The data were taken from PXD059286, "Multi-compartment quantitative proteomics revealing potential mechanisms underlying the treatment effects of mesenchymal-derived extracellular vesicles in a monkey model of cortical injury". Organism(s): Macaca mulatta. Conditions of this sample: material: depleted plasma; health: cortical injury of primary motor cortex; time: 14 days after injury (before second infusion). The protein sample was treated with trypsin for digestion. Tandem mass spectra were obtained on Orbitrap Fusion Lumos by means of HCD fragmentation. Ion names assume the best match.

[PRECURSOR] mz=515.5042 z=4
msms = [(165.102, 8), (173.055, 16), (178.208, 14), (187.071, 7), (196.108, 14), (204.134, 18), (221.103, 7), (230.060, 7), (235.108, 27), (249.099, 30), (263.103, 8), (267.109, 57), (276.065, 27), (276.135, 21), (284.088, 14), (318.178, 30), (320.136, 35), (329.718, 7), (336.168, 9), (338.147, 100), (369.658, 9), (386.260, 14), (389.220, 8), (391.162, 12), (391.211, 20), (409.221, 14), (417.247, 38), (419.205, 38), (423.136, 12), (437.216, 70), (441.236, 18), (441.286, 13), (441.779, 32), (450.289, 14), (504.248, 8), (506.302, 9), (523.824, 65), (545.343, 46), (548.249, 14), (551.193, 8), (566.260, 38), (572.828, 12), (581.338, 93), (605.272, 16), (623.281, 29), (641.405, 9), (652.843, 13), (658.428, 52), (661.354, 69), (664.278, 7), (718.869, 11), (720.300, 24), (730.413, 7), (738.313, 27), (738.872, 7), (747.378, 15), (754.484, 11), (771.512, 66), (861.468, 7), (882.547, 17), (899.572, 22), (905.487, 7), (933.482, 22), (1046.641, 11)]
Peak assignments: 338.147: b3 | 581.338: y10(2+) | 437.216: b4 | 661.354: y11(2+) | 771.512: y7 | 523.824: y9(2+) | 267.109: b2 | 658.428: y6 | 545.343: y5 | 566.260: b5 | 417.247: y4 | 419.205: b4-H2O | 320.136: b3-H2O | 441.779: y8-NH3(2+) | 318.178: y3 | 249.099: b2-H2O | 623.281: b6 | 235.108: int. DF-CO | 276.065: int. DC(cam) | 738.313: b7 | 720.300: b7-H2O | 899.572: y8 | 276.135: int. FQ | 204.134: y2 | 441.236: y11(3+) | 882.547: y8-NH3 | 173.055: int. GD | 605.272: b6-H2O | 747.378: y13(2+) | 386.260: y7(2+) | 450.289: y8(2+) | 409.221: a4 | 652.843: y11-NH3(2+) | 423.136: int. C(cam)DF | 391.162: int. DFQ | 572.828: y10-NH3(2+) | 1046.641: y9 | 718.869: y12(2+) | 754.484: y7-NH3 | 369.658: b7(2+) | 641.405: y6-NH3 | 504.248: int. DFQL | 389.220: int. FQL | 263.103: int. DF | 551.193: int. C(cam)DFQ | 329.718: y6(2+) | 187.071: int. EG
First choice: EHAVEGDC(cam)DFQLLKVNGK
Confidence: high, 99%
Not ruled out: none
Calculated monoisotopic mass: 2057.9840 Da
Matched intensity: 88%
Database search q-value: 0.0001
Measured neutral mass: 2057.988 Da